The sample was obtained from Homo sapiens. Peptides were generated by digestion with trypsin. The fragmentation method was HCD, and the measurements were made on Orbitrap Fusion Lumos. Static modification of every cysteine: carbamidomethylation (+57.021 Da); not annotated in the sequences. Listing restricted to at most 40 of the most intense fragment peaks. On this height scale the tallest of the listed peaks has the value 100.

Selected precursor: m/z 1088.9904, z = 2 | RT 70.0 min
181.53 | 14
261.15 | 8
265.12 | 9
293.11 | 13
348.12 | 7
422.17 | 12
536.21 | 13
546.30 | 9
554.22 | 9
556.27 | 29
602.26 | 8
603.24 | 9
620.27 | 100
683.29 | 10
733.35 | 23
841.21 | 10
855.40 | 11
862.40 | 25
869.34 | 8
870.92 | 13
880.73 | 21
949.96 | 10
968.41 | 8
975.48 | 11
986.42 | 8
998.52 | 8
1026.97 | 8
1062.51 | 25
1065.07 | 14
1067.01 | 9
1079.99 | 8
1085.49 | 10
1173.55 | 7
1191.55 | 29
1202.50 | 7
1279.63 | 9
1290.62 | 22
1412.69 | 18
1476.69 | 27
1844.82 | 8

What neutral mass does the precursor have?
A neutral mass of 2175.966 Da follows from (m/z − 1.00728) × 2.

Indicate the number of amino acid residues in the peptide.
Residue count: 19.

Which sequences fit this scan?
#1 EYFGGFGEVESIELPM(+15.99)DNK	confident, 99%

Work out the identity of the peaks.
y2: 261.15
y5: 620.27
y6: 733.35
y7: 862.40
y8: 975.48
y9: 1062.51
y10: 1191.55
y11: 1290.62
y13: 1476.69
b2: 293.11
b5: 554.22
b9: 986.42
b11: 1202.50
y5-CH4SO: 556.27
y5-H2O: 602.26
y5-NH3: 603.24
y9-CH4SO: 998.52
y10-H2O: 1173.55
y13-CH4SO: 1412.69
b3-H2O: 422.17
b5-H2O: 536.21
b6-H2O: 683.29
b8-H2O: 869.34
b9-H2O: 968.41
a2: 265.12
p-H2O^2: 1079.99

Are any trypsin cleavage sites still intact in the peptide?
Count: 0.